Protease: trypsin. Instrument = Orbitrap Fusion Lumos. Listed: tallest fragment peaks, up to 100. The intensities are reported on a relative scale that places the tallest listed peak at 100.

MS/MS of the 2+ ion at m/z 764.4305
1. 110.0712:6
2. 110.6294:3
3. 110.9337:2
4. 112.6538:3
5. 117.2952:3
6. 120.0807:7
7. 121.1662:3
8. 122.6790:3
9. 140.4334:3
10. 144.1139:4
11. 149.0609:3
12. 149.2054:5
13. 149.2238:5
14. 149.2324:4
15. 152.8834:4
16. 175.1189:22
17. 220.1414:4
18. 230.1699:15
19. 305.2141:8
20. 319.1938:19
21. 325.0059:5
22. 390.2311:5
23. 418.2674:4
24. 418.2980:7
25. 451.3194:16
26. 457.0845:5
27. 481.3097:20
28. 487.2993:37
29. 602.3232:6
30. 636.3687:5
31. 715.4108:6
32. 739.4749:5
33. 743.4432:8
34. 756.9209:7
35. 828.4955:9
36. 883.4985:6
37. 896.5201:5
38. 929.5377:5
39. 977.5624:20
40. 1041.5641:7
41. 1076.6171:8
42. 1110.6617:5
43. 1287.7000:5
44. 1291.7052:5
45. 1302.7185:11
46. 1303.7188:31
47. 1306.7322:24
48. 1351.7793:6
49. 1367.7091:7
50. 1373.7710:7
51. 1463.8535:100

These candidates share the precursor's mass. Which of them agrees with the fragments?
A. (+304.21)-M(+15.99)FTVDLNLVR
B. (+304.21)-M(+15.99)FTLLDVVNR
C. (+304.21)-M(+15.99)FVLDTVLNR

The peptide is (+304.21)-M(+15.99)FTLLDVVNR (B). The b and y ions that match come to 4 for A, 8 for B and 3 for C.

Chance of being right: 0.99
Fragment assignments: 175.1189 [y1] | 487.2993 [y4] | 602.3232 [y5] | 715.4108 [y6] | 828.4955 [y7] | 929.5377 [y8] | 1076.6171 [y9] | 1041.5641 [b6] | 636.3687 [b3-CH4SO] | 977.5624 [b6-CH4SO] | 120.0807 [immonium F] | 305.2141 [cleaved tag]